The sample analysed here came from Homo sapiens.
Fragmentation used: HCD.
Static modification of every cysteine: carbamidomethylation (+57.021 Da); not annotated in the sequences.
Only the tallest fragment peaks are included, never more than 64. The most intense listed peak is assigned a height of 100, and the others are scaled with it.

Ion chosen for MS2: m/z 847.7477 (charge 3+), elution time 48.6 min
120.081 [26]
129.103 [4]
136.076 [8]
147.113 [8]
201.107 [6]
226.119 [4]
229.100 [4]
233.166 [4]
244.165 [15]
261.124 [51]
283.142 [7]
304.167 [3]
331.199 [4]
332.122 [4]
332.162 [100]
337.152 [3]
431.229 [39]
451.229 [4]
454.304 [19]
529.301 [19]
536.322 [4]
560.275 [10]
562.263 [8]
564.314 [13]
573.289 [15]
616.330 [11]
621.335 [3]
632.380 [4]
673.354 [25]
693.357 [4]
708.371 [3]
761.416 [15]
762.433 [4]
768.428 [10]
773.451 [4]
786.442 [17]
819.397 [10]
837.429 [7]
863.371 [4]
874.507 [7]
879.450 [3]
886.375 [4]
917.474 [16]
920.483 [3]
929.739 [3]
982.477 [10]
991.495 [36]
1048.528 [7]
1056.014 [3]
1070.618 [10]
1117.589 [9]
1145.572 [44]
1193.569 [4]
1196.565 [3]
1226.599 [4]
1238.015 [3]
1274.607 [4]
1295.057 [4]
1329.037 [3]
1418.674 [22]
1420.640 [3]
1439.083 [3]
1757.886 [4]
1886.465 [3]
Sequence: (+42.01)-AFAVEPQGPALGSEPMMLGSPTSPK
Match probability: 90%
Other contenders: none
Modifications: acetylation on the N-terminus
Formula: C112H177N27O36S2
Theoretical neutral mass: 2540.2291 Da
Mass error: -3.1 ppm
Explained intensity: 75%
Protein's organism: Homo sapiens
Interpreted peaks: y1+ 147.113; y2+ 244.165; y3+ 331.199; y5+ 529.301; y6+ 616.330; y7+ 673.354; y8+ 786.442; y9+ 917.474; y10+ 1048.528; y11+ 1145.572; y11++ 573.289; y12+ 1274.607; y14+ 1418.674; y20++ 991.495; y21++ 1056.014; b2+ 261.124; b3+ 332.162; b4+ 431.229; b5+ 560.275; y1-H2O+ 129.103; y8-H2O+ 768.428; y20-H2O++ 982.477; a3+ 304.167; internal PM-CO 201.107; internal PQ 226.119; internal PM 229.100; internal PQG 283.142; internal PQGPA 451.229; internal PQGPAL 564.314; Imm-F 120.081